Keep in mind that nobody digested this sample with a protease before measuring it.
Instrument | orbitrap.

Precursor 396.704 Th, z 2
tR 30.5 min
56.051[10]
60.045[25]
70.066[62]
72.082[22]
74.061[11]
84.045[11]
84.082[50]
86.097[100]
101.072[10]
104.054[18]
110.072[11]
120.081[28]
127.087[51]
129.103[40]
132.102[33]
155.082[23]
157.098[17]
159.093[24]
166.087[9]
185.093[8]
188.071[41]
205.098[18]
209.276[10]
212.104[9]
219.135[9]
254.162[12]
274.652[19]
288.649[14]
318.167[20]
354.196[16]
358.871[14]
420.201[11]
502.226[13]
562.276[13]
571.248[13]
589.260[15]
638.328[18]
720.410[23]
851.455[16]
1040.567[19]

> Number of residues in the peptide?
The peptide is 9 residues long.

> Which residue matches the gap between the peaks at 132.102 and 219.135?
Taking the difference yields 87.033, in agreement with serine (S), residue mass 87.032.

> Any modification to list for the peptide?
Nope.

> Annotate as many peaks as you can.
132.102: y1 | 219.135: y2 | 638.328: y7 | 155.082: b2 | 212.104: b3 | 127.087: a2 | 60.045: Imm-S | 70.066: Imm-P | 86.097: Imm-L/I | 110.072: Imm-H

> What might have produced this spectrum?
* GPGPGHASL, 99%